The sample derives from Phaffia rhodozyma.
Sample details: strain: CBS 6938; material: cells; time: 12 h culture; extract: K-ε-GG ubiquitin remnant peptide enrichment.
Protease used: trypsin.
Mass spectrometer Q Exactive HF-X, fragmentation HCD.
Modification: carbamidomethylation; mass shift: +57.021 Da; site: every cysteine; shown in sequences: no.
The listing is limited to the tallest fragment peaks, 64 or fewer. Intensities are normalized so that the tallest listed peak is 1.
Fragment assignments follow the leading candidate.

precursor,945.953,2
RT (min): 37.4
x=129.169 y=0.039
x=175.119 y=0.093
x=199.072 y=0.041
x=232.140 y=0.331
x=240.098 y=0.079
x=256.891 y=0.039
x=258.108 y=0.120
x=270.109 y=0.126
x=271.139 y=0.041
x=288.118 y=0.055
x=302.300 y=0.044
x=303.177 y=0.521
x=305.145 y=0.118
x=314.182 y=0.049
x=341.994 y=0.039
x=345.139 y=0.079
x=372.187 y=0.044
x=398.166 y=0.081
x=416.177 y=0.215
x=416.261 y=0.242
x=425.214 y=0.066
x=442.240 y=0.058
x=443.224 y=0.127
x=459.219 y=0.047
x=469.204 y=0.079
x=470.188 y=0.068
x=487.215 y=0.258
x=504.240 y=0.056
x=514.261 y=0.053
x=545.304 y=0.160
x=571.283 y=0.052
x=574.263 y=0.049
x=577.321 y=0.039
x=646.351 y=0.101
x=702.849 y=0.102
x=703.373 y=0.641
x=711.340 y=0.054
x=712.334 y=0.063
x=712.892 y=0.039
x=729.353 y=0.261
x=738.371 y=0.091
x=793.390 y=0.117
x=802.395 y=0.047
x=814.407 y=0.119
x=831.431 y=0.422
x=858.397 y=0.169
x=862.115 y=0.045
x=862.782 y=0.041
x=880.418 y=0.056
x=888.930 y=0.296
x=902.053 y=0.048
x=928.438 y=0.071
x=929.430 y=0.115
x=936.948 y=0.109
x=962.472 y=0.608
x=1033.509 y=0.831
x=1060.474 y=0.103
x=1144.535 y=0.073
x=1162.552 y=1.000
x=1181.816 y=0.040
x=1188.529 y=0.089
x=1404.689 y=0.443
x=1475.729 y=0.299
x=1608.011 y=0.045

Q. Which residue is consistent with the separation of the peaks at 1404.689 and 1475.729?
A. A difference of 71.040 is observed; it matches alanine (A), residue mass 71.037.

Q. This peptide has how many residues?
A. Residues: 17.

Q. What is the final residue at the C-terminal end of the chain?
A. That is arginine (R).

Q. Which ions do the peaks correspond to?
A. 175.12: y1, 232.14: y2, 303.18: y3, 416.26: y4, 545.30: y5, 646.35: y6, 703.37: y7, 831.43: y8, 962.47: y9, 1033.51: y10, 1162.55: y11, 1404.69: y12, 702.85: y12(2+), 1475.73: y13, 738.37: y13(2+), 802.40: y14(2+), 288.12: b3, 416.18: b4, 487.22: b5, 729.35: b6, 858.40: b7, 929.43: b8, 1060.47: b9, 1188.53: b10, 814.41: y8-17, 1144.54: y11-18, 793.39: y14-18(2+), 270.11: b3-18, 398.17: b4-18, 469.20: b5-18, 470.19: b5-17, 711.34: b6-18, 459.22: a5, 936.95: precursor-18(2+), 240.10: internal EQ-18, 258.11: internal EQ, 314.18: internal AK(gg), 345.14: internal SEQ, 372.19: internal K(gg)E, 425.21: internal AK(gg)E-18, 442.24: internal QAK(gg), 443.22: internal AK(gg)E, 514.26: internal AK(gg)EA, 571.28: internal EQAK(gg), 574.26: internal K(gg)EAM

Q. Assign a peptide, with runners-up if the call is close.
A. ASEQAK(gg)EAMQGTEIAGR (firm, 99%)

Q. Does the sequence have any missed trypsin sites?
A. Zero missed sites.

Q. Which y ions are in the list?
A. y1, y2, y3, y4, y5, y6, y7, y8, y9, y10, y11, y12, y13 and y14.

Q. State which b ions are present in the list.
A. b3, b4, b5, b6, b7, b8, b9 and b10.

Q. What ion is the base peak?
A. m/z 1162.552: y11, the last 11 residues (EAMQGTEIAGR), charge 1+.